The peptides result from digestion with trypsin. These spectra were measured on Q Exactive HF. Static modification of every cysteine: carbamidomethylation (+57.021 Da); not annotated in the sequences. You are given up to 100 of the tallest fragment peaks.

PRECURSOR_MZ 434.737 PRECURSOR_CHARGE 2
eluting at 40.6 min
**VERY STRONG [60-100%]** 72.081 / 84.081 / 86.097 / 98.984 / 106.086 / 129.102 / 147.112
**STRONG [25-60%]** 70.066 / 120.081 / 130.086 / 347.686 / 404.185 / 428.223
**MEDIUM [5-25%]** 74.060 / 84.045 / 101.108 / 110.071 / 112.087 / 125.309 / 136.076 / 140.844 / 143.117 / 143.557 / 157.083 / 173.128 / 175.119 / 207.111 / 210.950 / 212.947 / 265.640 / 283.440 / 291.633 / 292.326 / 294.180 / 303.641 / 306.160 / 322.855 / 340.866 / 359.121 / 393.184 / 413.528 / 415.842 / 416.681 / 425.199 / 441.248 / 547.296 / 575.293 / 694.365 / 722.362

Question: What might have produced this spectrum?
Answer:
- VGRDFFK (90%)

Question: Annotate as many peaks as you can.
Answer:
  84.08 K-NH3 immonium
  72.08 V immonium
  129.10 a2
  147.11 y1
  120.08 F immonium
  130.09 y1-NH3
  347.69 y5-H2O++
  428.22 b4
  575.29 b5
  694.37 y5-H2O
  722.36 b6
  294.18 y2
  112.09 R-NH3 immonium
  547.30 a5
  441.25 y3
  101.11 K immonium

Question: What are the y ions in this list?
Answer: y1, y2 and y3.

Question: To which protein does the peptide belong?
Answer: ATP synthase gamma chain (atpG, A0ABN3ZGM3), residues 121 to 127.

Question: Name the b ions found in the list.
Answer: b4, b5 and b6.

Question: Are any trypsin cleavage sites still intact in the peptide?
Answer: Missed sites: 1, after R3.